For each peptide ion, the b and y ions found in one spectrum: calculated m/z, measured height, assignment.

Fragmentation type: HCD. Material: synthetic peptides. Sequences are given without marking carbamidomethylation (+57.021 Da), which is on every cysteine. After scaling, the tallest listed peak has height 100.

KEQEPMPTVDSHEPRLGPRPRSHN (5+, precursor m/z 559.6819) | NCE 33
133.061  4% y1, 258.127  2% b4++, 270.120  1% y2, 306.653  9% b5++, 357.152  1% y3, 372.173  1% b6++, 386.203  3% b3, 420.700  1% b7++,
429.578  12% y11+++, 460.744  1% y8++, 472.592  1% y12+++, 515.246  55% b4, 518.278  2% y13+++, 547.289  24% y14+++, 585.631  18% y15+++, 610.306  1% y5,
612.299  21% b5, 618.654  23% y16+++, 643.863  8% y11++, 644.648  1% b17+++, 652.337  37% y17+++, 684.688  100% y18+++, 690.317  1% b12++, 708.384  1% y12++,
728.368  2% y19+++, 729.032  1% b19+++, 743.339  13% b6, 760.719  1% y20+++, 776.914  1% y13++, 820.430  2% y14++, 877.943  1% y15++, 927.478  1% y16++,
941.440  1% b8, 978.001  1% y17++

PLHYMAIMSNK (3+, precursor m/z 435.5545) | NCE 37
147.113  27% y1, 174.605  1% b3++, 211.144  3% b2, 256.137  9% b4++, 261.156  37% y2, 321.657  2% b5++, 348.203  100% b3, 479.228  53% y4,
479.230  53% y8++, 479.238  53% b8++, 511.266  43% b4, 592.312  12% y5, 642.307  17% b5, 663.349  10% y6, 713.344  23% b6, 794.390  1% y7,
826.428  2% b7

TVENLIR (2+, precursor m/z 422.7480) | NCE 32
175.119  16% y1, 201.123  20% b2, 288.203  5% y2, 330.166  1% b3, 372.224  1% y6++, 401.287  4% y3, 515.330  21% y4, 644.373  100% y5,
743.441  6% y6

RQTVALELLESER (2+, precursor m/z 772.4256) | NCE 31
175.119  100% y1, 285.167  9% b2, 304.162  9% y2, 386.215  8% b3, 456.269  18% b8++, 520.236  8% y4, 556.320  7% b5, 633.320  7% y5,
669.404  13% b6, 746.404  49% y6, 798.447  68% b7, 875.447  9% y7, 911.531  41% b8, 988.531  14% y8, 1024.615  36% b9, 1059.568  20% y9,
1153.658  55% b10, 1240.690  7% b11, 1259.684  27% y11, 1369.732  62% b12, 1387.743  66% y12

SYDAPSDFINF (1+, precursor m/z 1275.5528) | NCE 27
251.103  6% b2, 280.129  10% y2, 366.130  24% b3, 393.213  3% y3, 437.167  23% b4, 534.219  10% b5, 540.282  4% y4, 621.251  3% b6,
736.278  17% b7, 839.393  100% y7, 883.347  47% b8, 910.430  16% y8, 996.431  41% b9, 1110.474  8% b10

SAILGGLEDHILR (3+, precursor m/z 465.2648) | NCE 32
159.076  17% b2, 175.119  13% y1, 269.677  3% y4++, 272.160  23% b3, 288.203  11% y2, 327.190  3% y5++, 391.711  6% y6++, 401.287  8% y3,
442.266  2% b5, 448.253  11% y7++, 476.764  20% y8++, 505.275  100% y9++, 538.346  15% y4, 561.817  59% y10++, 618.359  7% y11++, 653.373  17% y5,
782.416  20% y6, 895.500  2% y7, 952.521  5% y8, 1009.543  21% y9, 1122.627  2% y10